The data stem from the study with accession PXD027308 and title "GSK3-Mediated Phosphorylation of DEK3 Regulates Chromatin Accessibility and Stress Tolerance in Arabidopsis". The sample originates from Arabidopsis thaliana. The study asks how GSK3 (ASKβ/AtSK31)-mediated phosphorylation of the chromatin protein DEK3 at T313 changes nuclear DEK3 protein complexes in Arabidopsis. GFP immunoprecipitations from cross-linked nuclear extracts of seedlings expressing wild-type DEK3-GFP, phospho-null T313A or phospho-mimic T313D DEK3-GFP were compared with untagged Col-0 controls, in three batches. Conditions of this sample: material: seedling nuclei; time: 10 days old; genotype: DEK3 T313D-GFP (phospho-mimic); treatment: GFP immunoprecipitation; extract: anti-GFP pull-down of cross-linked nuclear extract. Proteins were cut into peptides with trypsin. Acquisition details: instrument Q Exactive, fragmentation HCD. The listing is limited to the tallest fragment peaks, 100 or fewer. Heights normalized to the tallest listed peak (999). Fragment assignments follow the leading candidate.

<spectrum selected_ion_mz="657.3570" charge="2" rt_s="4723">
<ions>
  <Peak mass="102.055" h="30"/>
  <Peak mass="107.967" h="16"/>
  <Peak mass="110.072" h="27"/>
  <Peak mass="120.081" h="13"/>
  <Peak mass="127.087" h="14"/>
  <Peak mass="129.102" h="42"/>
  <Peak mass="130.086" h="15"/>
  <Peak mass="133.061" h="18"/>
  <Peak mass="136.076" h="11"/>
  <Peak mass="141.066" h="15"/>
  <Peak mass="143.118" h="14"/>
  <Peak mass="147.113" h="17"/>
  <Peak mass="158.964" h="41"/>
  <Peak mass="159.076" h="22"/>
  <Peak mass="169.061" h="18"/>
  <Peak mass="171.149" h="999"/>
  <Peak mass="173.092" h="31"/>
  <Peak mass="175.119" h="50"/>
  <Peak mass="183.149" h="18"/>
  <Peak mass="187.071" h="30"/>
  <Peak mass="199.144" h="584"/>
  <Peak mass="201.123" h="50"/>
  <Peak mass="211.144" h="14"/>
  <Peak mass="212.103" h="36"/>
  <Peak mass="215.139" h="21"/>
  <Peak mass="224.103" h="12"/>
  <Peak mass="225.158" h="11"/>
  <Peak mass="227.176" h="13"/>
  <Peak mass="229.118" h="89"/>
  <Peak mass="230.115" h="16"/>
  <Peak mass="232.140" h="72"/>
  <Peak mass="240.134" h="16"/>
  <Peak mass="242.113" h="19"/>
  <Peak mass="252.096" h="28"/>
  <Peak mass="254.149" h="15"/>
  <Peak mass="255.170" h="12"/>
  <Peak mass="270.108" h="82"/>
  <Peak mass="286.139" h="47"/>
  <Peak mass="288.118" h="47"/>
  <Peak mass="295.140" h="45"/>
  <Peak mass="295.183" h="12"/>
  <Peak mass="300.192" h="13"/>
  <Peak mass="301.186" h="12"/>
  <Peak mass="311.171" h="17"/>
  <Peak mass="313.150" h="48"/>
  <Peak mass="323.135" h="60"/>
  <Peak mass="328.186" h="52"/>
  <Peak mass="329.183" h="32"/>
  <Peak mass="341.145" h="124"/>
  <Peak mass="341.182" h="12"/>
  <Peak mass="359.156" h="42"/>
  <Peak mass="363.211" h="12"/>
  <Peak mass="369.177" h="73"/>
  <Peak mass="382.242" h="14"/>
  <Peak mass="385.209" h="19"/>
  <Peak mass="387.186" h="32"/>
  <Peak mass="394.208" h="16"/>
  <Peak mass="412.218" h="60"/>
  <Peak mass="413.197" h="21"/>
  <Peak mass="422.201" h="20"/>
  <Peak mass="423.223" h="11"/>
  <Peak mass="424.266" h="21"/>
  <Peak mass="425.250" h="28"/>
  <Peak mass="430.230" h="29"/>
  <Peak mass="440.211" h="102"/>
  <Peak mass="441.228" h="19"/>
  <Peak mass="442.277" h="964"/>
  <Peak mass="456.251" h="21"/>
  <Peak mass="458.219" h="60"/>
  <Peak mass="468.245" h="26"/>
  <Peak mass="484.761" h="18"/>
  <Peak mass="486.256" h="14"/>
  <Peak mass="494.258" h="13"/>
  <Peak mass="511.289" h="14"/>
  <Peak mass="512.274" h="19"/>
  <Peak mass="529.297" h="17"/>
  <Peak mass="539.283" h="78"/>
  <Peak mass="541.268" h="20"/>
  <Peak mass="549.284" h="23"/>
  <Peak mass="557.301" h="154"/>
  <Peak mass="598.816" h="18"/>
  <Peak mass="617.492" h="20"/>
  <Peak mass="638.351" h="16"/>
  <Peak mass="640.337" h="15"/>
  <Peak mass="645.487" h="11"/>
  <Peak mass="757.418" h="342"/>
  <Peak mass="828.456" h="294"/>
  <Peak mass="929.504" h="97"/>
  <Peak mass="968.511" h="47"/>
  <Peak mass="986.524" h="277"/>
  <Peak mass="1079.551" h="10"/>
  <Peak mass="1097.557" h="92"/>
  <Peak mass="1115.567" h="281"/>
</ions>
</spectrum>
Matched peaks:
  175.119 y1 +R
  232.140 y2 +G
  442.277 y4 +PI
  828.456 y8
  929.504 y9 +T
  986.524 y10 +G
  1115.567 y11 +E
  199.144 b2 +VV
  328.186 b3 +E
  385.209 b4 +G
  486.256 b5 +T
  424.266 y4-H2O
  425.250 y4-NH3
  640.337 y6-H2O
  456.251 y9-H2O²⁺
  968.511 y10-H2O
  484.761 y10-H2O²⁺
  1097.557 y11-H2O
  549.284 y11-H2O²⁺
  598.816 y12-H2O²⁺
  468.245 b5-H2O
  539.283 b6-H2O
  638.351 b7-H2O
  171.149 a2
  300.192 a3
  141.066 int. GT-H2O
  159.076 int. GT
  169.061 int. EG-H2O
  173.092 int. TA
  183.149 int. PI-CO
  187.071 int. EG
  201.123 int. VT
  211.144 int. PI
  212.103 int. GTA-H2O
  229.118 int. VE
  230.115 int. GTA
  270.108 int. EGT-H2O
  286.139 int. VEG
  288.118 int. EGT
  329.183 int. GTAV
  359.156 int. EGTA
  387.186 int. VEGT
  102.055 E immonium
Interpretation: VVEGTAVTDPIGR
Probability: 99%
Formula: C56H96N16O20
Monoisotopic mass: 1312.6987 Da
Precursor mass error: +0.6 ppm
Bonds covered: 7 of 12
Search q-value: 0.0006
Source protein: Late embryogenesis abundant protein 46 (LEA46, Q9FG31)
Position in protein: 116-128
Species: Arabidopsis thaliana
Observed mass: 1312.699 Da
Residues the ladder does not order: A6-D9, P10-I11